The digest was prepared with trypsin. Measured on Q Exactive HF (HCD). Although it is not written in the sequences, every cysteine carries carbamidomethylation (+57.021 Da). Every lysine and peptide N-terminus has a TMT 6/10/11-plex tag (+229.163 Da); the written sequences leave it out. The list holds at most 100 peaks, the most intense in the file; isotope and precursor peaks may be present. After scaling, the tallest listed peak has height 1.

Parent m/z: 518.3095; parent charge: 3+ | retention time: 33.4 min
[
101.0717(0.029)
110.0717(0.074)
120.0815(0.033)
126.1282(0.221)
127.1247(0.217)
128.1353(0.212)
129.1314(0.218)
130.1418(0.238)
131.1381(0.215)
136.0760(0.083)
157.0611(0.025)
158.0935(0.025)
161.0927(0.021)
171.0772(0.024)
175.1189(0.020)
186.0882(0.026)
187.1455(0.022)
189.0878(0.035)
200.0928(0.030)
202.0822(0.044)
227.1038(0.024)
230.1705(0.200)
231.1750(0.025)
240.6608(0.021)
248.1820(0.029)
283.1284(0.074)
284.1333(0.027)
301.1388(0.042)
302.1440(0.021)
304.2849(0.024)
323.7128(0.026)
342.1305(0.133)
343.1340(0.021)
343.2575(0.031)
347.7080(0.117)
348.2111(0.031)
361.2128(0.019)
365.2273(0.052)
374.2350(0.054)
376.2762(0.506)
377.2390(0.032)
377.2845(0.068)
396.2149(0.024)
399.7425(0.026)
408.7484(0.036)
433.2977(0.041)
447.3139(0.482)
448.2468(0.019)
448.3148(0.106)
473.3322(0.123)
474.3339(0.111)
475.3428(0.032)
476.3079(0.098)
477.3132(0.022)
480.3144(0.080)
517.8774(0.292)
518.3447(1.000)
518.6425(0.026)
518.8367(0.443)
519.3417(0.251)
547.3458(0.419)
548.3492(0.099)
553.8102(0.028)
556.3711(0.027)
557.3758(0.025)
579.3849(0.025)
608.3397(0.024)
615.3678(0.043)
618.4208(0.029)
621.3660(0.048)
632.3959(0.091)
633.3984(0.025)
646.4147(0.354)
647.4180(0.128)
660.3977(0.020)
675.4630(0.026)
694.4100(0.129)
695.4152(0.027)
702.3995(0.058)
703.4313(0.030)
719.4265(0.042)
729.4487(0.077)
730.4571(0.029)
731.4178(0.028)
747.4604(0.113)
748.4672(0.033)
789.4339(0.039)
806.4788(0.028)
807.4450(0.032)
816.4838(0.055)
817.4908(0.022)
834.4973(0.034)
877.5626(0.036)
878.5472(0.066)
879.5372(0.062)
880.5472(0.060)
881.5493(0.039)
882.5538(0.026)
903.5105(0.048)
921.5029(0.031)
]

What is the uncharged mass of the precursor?
With 1.00728 as the proton mass, (m/z − 1.00728) × 3 = 1551.907 Da.

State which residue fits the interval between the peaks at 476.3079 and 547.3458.
It works out to 71.0379, which fits alanine (A) (residue mass 71.0371).

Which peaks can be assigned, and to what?
376.2762: y1 +K; 447.3139: y2 +A; 632.3959: y4 +NA; 719.4265: y5 +S; 377.2390: b1 +F; 476.3079: b2 +V; 547.3458: b3 +A; 646.4147: b4 +V; 747.4604: b5 +T; 834.4973: b6 +S; 615.3678: y4-NH3; 702.3995: y5-NH3; 789.4339: y6-NH3; 729.4487: b5-H2O; 816.4838: b6-H2O; 903.5105: b7-H2O; 618.4208: a4; 158.0935: NA-CO internal; 161.0927: TS-CO internal; 171.0772: TS-H2O internal; 186.0882: NA internal; 189.0878: TS internal; 202.0822: SN internal; 120.0815: imm F; 230.1705: intact tag; 126.1282: tag reporter; 127.1247: tag reporter; 128.1353: tag reporter; 129.1314: tag reporter; 130.1418: tag reporter; 131.1381: tag reporter; 231.1750: intact tag isotope; 448.3148: y2 isotope; 477.3132: b2 isotope; 548.3492: b3 isotope; 633.3984: y4 isotope; 647.4180: b4 isotope; 730.4571: b5-H2O isotope; 748.4672: b5 isotope; 817.4908: b6-H2O isotope

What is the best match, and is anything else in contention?
FVAVTSSNAAK [0.99]

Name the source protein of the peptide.
Dihydropyrimidinase-related protein 5 (Dpysl5, Q9JHU0), residues 373 to 383.

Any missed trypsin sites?
No.

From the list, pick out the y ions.
y1, y2, y4 and y5.

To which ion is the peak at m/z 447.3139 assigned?
The peak at m/z 447.3139 is y2: the last 2 residues (AK), charge 1+.